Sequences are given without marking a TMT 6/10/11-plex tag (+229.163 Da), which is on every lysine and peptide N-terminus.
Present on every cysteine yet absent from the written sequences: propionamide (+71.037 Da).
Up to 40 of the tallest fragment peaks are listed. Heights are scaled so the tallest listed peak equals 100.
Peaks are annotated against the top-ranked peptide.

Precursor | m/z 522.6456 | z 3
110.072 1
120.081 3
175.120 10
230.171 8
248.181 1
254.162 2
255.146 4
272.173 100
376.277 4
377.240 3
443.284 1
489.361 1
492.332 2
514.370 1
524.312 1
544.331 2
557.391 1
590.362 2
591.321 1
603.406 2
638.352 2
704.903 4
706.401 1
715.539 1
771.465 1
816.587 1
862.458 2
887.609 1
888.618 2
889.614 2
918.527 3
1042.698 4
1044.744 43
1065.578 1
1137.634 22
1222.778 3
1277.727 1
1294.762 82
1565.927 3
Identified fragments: y1 +R 175.120; y2 +P 272.173; b1 +F 377.240; b2 +F 524.312; b3 +N 638.352; b7 1294.762; y2-H2O 254.162; y2-NH3 255.146; b7-NH3 1277.727; parent 1565.927; internal AKD 544.331; Imm-F 120.081; cleaved tag 230.171
Best match: FFNIAKDPR (99%)
PTMs: only the fixed ones
Chemical formula: C68[13C]8H118N16[15N]2O17
Monoisotopic mass: 1564.9131 Da
Explained intensity: 66%
Cleavages seen: 5 of 8
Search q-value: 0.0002
Precursor neutral mass: 1564.915 Da
Residues the ladder does not order: I4-D7

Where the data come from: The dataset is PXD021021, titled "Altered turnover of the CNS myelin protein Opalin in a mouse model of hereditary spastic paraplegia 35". The sample is from Mus musculus. Myelin purified from brain by sucrose gradient; acetone precipitation, DTT reduction, acrylamide alkylation, trypsin digestion, TMTsixplex labelling, OFFGEL fractionation (12 fractions), StageTip desalting; Easy-nLC C18 60 min gradient, Orbitrap Velos HCD top10. Sample details: material: brain myelin; mixed conditions: wild type and FA2H knockout at 6, 13 and 17 months. Digestion: trypsin. Measurements were performed with LTQ Orbitrap Velos as the instrument. The software merged each recognised isotope cluster into one peak at charge 1.